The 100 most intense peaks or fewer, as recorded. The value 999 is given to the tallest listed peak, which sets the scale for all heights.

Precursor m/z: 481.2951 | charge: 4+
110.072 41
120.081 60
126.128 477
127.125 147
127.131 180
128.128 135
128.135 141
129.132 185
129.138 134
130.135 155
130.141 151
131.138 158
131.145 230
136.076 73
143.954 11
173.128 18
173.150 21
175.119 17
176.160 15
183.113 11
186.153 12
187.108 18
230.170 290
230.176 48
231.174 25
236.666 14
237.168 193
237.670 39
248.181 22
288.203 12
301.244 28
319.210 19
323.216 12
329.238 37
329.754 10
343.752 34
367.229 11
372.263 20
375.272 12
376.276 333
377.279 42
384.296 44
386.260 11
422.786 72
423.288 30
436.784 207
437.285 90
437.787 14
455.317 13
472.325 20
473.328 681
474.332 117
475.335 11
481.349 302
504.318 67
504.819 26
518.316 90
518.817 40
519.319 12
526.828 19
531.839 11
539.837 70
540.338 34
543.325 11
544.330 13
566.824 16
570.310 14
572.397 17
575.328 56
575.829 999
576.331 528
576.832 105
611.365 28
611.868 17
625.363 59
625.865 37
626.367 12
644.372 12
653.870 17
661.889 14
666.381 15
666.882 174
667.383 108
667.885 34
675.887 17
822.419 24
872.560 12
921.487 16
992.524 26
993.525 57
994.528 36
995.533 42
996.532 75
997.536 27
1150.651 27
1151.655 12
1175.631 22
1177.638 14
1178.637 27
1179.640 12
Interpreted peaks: reporter at 126.128, reporter at 127.125, reporter at 127.131, reporter at 128.128, reporter at 128.135, reporter at 129.132, reporter at 129.138, reporter at 130.135, reporter at 130.141, reporter at 131.138, reporter at 131.145, Imm-Y at 136.076, cleaved tag at 230.170, cleaved tag M+1 at 231.174, y2++ at 237.168, y2++ M+1 at 237.670, a1 at 301.244, b1 at 329.238, b2++ at 343.752, b3++ at 372.263, y1 at 376.276, y1 M+1 at 377.279, b4++ at 436.784, b4++ M+1 at 437.285, b4++ M+2 at 437.787, y2-H2O at 455.317, y2 at 473.328, y2 M+1 at 474.332, y2 M+2 at 475.335, b5++ at 518.316, b5++ M+1 at 518.817, b5++ M+2 at 519.319, int K(tmt)GE at 544.330, b6-H2O++ at 566.824, y3 at 572.397, b6++ at 575.829, b6++ M+1 at 576.331, b6++ M+2 at 576.832, b7++ at 625.363, b7++ M+1 at 625.865, b7++ M+2 at 626.367, b8-H2O++ at 666.882, b8-H2O++ M+1 at 667.383, b8-H2O++ M+2 at 667.885, b8++ at 675.887, b4 at 872.560, b6 at 1150.651, b6 M+1 at 1151.655
Top candidate: (tmt)-VK(tmt)GEYDVTVPK(tmt)
Reliability: confident
Theoretical neutral mass: 1921.1493 Da; Bonds covered: 10 of 10; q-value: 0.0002; From protein: Neuroblast differentiation-associated protein AHNAK (AHNAK, Q09666); Protein positions: 711-721; Neutral mass: 1921.151 Da; Residues the ladder does not order: none

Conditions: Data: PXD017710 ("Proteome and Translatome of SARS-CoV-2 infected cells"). The sample originates from Homo sapiens. Sample details: run type: fraction series; material: cells; fraction: 5. For digestion, trypsin was used. Fragmentation: HCD; instrument: Q Exactive HF.